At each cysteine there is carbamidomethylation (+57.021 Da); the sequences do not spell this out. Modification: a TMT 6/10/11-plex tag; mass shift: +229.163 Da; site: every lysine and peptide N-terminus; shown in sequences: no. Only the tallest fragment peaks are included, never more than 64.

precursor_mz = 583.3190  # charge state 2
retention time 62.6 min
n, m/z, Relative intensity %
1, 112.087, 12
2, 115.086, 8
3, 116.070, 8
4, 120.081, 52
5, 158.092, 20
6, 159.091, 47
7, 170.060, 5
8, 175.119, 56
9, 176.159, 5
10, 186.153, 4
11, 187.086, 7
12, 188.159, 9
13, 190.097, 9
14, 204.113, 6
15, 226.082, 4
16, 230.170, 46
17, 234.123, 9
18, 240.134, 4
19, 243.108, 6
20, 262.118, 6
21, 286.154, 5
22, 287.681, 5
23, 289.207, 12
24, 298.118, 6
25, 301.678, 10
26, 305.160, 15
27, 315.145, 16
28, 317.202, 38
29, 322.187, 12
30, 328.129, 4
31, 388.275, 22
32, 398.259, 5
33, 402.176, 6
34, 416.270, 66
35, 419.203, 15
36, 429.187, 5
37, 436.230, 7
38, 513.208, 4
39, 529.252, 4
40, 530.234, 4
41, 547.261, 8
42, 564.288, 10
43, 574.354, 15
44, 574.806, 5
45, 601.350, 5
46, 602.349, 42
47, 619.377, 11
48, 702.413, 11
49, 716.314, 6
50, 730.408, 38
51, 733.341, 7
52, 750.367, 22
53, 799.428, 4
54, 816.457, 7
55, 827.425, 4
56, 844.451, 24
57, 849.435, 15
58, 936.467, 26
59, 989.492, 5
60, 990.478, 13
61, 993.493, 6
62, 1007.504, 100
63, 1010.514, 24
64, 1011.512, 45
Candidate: SVWQNFR
Confidence: confident, 99%
Next best: none in contention
Modified residues: only the fixed ones; Molecular formula: C51[13C]4H81N14[15N]O13; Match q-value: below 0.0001; Source protein: Cytosol aminopeptidase (loopin-1, Q7K2S9); Taxon: Drosophila melanogaster; Measured neutral mass: 1164.623 Da
Peak identities: 416.270 -> b2 | 175.119 -> y1 | 120.081 -> imm. F | 159.091 -> imm. W | 230.170 -> whole tag | 602.349 -> b3 | 317.202 -> b1 | 730.408 -> b4 | 844.451 -> b5 | 750.367 -> y5 | 388.275 -> a2 | 158.092 -> y1-NH3 | 315.145 -> internal WQ | 419.203 -> y3-NH3 | 849.435 -> y6 | 305.160 -> y2-NH3 | 574.354 -> a3 | 289.207 -> a1 | 112.087 -> imm. R-NH3 | 322.187 -> y2 | 702.413 -> a4 | 564.288 -> y4 | 234.123 -> internal NF-CO | 547.261 -> y4-NH3 | 436.230 -> y3 | 816.457 -> a5 | 733.341 -> y5-NH3 | 243.108 -> internal QN | 262.118 -> internal NF | 286.154 -> internal VW | 429.187 -> internal WQN | 398.259 -> b2-H2O | 574.806 -> precursor-NH3++ | 827.425 -> b5-NH3

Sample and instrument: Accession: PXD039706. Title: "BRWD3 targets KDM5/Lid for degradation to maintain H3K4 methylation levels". The sample analysed here came from Drosophila melanogaster. Sample conditions: material: embryos; time: 18-24 h after egg laying; extract: anti-HA immunoprecipitation; mixed conditions: BRWD3-HA IP and Oregon-R control IP, 3 replicates each. The protease here was trypsin. Instrument: Orbitrap Fusion, HCD.